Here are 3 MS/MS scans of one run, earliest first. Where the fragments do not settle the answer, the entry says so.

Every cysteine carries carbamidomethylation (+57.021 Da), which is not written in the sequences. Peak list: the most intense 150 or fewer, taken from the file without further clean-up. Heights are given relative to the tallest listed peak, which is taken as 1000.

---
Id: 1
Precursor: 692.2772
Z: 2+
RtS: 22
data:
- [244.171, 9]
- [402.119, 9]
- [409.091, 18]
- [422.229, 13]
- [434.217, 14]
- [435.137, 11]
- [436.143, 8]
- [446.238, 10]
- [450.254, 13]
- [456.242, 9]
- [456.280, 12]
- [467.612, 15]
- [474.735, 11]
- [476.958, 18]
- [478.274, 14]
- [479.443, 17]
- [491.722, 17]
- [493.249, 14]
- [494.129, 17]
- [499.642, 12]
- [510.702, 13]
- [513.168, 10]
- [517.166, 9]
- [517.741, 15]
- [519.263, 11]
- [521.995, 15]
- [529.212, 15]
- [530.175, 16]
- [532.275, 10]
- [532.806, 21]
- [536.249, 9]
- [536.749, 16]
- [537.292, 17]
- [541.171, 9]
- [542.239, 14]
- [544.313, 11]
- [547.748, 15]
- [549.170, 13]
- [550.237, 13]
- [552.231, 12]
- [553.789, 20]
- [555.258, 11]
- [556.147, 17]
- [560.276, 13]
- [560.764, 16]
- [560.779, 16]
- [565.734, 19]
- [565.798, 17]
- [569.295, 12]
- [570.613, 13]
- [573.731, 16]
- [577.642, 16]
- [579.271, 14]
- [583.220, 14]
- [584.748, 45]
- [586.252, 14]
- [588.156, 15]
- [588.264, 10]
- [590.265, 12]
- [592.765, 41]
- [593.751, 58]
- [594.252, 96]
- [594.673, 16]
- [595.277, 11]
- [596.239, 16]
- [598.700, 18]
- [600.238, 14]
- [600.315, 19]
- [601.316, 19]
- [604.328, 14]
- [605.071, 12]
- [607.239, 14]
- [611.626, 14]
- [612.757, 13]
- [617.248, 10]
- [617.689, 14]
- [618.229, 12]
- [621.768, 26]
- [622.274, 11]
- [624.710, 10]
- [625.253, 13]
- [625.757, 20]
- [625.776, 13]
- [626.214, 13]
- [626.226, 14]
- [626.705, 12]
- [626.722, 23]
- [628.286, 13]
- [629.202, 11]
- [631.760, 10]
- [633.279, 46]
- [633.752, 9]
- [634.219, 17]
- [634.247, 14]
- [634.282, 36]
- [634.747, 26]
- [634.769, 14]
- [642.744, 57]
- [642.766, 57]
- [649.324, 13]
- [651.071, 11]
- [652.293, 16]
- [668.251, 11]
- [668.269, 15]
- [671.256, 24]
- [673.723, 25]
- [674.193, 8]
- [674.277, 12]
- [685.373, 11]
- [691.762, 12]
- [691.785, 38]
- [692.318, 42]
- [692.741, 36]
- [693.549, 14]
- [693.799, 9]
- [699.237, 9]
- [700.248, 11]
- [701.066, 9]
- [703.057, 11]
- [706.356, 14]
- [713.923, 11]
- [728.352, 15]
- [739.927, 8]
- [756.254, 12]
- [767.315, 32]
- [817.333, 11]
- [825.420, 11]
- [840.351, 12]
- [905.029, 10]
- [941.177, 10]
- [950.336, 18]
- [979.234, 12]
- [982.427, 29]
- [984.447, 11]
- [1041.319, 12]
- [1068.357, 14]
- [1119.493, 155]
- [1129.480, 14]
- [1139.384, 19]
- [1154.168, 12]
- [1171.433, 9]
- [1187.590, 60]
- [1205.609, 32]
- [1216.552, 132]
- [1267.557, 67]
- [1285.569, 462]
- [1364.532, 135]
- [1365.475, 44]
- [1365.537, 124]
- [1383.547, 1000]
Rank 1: S[+79.9663]PHSKS[+79.9663]PAEQR (0.80); S[+79.9663]PHS[+79.9663]KSPAEQR (0.05)
The doubt is over which residue is modified.
Taxon: Homo sapiens
Precursor neutral mass: 1382.540 Da
What each peak is, assuming the first: 402.12 b3, 491.72 y8++, 519.26 b5-H3PO4, 600.32 y5, 617.25 b5, 767.32 y6, 982.43 y8, 1119.49 y9, 1216.55 y10, 1383.55 precursor

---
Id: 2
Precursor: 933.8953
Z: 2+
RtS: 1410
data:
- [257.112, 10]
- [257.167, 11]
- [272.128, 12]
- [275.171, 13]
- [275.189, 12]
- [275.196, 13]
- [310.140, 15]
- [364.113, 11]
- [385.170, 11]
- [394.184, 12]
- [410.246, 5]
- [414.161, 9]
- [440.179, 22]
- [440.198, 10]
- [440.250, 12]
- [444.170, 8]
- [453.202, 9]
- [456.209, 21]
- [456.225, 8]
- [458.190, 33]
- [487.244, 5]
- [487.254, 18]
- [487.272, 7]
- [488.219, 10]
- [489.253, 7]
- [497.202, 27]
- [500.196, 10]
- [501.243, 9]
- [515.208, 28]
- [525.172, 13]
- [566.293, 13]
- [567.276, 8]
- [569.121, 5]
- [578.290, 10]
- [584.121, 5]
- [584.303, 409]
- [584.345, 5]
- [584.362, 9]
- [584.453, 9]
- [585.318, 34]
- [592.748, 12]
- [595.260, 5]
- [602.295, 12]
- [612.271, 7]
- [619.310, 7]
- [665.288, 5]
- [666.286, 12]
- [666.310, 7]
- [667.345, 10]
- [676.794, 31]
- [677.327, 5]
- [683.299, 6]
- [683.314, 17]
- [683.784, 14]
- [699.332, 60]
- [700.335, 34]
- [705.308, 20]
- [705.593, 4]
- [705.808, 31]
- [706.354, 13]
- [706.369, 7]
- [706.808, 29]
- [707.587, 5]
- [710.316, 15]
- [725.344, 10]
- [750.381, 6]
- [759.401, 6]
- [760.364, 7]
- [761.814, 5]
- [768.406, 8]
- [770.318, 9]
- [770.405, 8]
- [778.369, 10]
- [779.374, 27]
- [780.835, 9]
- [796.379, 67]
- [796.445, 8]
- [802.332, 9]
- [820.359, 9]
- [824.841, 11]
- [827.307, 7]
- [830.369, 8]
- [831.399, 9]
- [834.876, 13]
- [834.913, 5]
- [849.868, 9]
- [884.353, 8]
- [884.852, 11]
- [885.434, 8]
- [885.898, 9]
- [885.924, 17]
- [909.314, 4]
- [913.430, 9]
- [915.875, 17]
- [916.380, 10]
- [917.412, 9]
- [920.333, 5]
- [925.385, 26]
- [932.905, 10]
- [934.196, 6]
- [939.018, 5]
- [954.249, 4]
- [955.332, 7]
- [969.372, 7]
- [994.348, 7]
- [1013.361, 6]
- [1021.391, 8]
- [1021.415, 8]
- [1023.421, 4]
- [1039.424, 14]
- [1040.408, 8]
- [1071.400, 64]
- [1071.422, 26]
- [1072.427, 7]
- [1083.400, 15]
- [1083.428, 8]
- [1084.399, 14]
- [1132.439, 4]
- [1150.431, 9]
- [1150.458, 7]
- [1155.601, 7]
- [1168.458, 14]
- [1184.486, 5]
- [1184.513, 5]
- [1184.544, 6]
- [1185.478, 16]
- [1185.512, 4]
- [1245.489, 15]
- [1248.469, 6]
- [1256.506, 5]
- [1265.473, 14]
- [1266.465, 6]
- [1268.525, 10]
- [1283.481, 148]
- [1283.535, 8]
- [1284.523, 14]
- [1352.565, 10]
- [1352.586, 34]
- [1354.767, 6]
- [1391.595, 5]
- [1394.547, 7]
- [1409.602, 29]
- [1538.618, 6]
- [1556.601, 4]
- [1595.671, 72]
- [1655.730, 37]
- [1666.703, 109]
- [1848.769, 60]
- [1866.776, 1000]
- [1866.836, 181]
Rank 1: EAAGEGPALY[+79.9663]EDPPDQK (0.99)
Modifications: phosphorylation on Y10
Calculated monoisotopic mass: 1865.7721 Da
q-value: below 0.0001
Taxon: Homo sapiens
Precursor neutral mass: 1865.776 Da
Stretches of unproven order: E1-A2, P14-D15, Q16-K17
What each peak is: 272.13 b3, 275.17 y2, 310.14 int DPP, 440.18 b5-H2O, 458.19 b5, 487.25 y4, 497.20 b6-H2O, 515.21 b6, 566.29 y5-H2O, 567.28 y5-NH3, 584.30 y5, 592.75 y9++, 612.27 b7, 665.29 b8-H2O, 676.79 y11++, 683.30 b8, 699.33 y6, 700.34 y6 isotope, 705.31 y12++, 705.81 y12++ isotope, 778.37 b9-H2O, 796.38 b9, 824.84 y15-H2O++, 925.39 precursor-NH3++, 1021.42 b10-H2O, 1039.42 b10, 1071.40 y8, 1150.46 b11-H2O, 1168.46 b11, 1184.49 y9, 1265.47 b12-H2O, 1283.48 b12, 1352.59 y11, 1391.60 y12-H2O, 1409.60 y12, 1538.62 y13, 1595.67 y14, 1666.70 y15, 1866.78 precursor

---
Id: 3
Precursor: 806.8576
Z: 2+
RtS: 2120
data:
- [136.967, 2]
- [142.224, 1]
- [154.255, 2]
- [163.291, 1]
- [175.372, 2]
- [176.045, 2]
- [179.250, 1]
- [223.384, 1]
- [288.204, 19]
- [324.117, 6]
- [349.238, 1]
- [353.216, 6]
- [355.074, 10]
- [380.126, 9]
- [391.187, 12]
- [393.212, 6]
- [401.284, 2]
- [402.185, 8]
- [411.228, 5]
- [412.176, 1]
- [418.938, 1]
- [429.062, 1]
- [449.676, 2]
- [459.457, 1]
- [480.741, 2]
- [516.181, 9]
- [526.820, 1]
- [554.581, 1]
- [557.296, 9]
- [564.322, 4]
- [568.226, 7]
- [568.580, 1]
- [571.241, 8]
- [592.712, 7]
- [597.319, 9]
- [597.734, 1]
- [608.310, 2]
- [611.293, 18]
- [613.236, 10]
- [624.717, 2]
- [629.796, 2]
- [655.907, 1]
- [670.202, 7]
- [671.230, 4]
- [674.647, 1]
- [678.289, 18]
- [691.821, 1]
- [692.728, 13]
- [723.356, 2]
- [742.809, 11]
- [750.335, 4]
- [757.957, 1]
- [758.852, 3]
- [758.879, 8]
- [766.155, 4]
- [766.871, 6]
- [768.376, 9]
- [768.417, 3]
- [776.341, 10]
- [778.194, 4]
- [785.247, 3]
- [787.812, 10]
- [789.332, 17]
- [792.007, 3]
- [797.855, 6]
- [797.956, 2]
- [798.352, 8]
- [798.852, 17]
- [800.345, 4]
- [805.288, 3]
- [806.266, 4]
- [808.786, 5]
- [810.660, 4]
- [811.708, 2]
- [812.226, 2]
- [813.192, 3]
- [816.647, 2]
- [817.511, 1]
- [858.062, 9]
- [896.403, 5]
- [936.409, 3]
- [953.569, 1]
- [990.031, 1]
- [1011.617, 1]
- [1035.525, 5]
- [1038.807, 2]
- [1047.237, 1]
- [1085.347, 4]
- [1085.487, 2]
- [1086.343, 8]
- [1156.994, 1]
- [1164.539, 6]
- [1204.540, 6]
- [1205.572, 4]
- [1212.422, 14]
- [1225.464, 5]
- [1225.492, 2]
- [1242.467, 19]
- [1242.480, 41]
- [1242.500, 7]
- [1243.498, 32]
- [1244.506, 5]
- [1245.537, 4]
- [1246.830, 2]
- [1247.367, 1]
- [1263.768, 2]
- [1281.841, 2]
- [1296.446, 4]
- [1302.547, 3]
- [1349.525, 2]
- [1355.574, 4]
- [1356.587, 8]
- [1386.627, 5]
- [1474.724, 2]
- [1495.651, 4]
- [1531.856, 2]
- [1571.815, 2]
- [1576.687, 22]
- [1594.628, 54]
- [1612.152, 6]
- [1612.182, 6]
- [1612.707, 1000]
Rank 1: KELPEY[+79.9663]Y[+79.9663]ELIR (0.90)
Modifications: phosphorylation on Y6 and phosphorylation on Y7
Calculated monoisotopic mass: 1611.6987 Da
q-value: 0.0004
Precursor neutral mass: 1611.701 Da
Stretches of unproven order: P4-E5, Y6-E8, I10-R11
What each peak is: 288.20 y2, 353.22 b3-H2O, 401.28 y3, 597.32 b5, 613.24 y8-NH3++, 678.29 y9++, 742.81 y10++, 797.86 precursor-H2O++, 798.35 precursor-NH3++, 1212.42 b8, 1225.46 y8-NH3, 1242.48 y8, 1355.57 y9, 1612.71 precursor

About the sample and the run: The sample was prepared from Homo sapiens. Sample conditions: strain: HEK293T; material: cell lysate; extract: TiO2 phosphopeptide enrichment. Digestion was done with trypsin.